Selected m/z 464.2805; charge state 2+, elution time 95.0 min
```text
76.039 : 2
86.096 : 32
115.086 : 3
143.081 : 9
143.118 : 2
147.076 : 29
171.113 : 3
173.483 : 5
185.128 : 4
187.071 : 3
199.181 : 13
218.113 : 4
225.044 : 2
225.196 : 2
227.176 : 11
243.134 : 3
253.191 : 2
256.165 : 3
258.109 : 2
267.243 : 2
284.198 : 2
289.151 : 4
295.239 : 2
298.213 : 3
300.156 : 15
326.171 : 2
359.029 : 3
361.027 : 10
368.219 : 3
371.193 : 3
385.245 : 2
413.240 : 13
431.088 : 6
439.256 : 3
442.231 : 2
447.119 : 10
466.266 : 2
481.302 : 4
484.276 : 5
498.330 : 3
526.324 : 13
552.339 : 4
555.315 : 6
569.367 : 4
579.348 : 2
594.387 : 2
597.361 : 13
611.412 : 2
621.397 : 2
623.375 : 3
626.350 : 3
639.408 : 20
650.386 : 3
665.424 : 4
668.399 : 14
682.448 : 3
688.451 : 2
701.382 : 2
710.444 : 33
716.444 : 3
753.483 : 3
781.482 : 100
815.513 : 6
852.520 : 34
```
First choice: LLGELLAAAG
Conf.: 99%
Other candidates: none found
Modified residues: none; Formula: C42H74N10O13; Precursor mass error: +3.0 ppm; Explained intensity: 74%; Backbone bonds with an ion: 8 of 9; Protein: Collagen alpha-3(IX) chain (COL9A3, Q14050); Protein's organism: Homo sapiens; Observed mass: 926.546 Da; Stretches of unproven order: none
Identified fragments: 76.039 (y1), 86.096 (immonium L/I), 115.086 (int(AA-CO)), 143.081 (int(AA)), 143.118 (int(LG-CO)), 147.076 (y2), 171.113 (int(LG)), 185.128 (int(LA)), 187.071 (int(GE)), 199.181 (a2), 218.113 (y3), 227.176 (b2), 243.134 (int(EL)), 256.165 (int(LAA)), 284.198 (b3), 289.151 (y4), 298.213 (int(LLA)), 300.156 (int(LGE)), 385.245 (a4), 413.240 (b4), 498.330 (a5), 526.324 (b5), 611.412 (a6), 621.397 (b6-H2O), 626.350 (y7-H2O), 639.408 (b6), 682.448 (a7), 701.382 (y8), 710.444 (b7), 753.483 (a8), 781.482 (b8), 852.520 (b9)

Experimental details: Taxon: Homo sapiens. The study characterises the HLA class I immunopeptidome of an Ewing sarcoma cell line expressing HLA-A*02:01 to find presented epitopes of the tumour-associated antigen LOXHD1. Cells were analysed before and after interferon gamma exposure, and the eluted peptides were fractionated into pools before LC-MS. Experimental condition: run type: fraction series; strain: SK-N-MC expressing HLA-A*02:01; material: cells; health: Ewing sarcoma; treatment: untreated; extract: HLA class I peptides (bb7.2 immunoprecipitation); fraction: 1. Protease digestion: not performed. Instrument | Orbitrap Fusion.